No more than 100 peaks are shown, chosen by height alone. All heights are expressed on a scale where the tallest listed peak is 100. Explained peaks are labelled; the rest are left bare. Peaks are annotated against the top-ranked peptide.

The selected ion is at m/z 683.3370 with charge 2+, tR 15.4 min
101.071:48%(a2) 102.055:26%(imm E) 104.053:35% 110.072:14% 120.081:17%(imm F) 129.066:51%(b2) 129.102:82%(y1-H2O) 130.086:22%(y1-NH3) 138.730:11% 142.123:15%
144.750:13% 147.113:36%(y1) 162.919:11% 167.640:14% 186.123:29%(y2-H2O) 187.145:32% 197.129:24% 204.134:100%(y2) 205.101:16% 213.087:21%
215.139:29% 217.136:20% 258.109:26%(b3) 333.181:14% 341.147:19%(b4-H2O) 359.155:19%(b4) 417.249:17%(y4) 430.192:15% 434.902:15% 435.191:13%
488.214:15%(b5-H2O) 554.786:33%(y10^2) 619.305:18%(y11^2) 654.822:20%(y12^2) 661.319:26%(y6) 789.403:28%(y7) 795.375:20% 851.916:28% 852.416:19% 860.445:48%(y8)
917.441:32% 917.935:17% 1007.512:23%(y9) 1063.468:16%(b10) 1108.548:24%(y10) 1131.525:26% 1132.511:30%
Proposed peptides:
1. GAETFAKDENVGK: 99%
PTMs: none
Formula: C58H92N16O22
Theoretical neutral mass: 1364.6572 Da
Error: +1.6 ppm
Bonds covered: 11 of 12
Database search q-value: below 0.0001
Protein: Glutathione-independent glyoxalase DJR-1.1-like (LOC103506956, A0A1S3CX43)
Species: Diaphorina citri
Measured neutral mass: 1364.659 Da

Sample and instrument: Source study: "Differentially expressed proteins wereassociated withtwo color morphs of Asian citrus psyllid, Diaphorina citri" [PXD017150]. organism=Diaphorina citri. The digestion used trypsin. Tandem mass spectra were obtained on Q Exactive.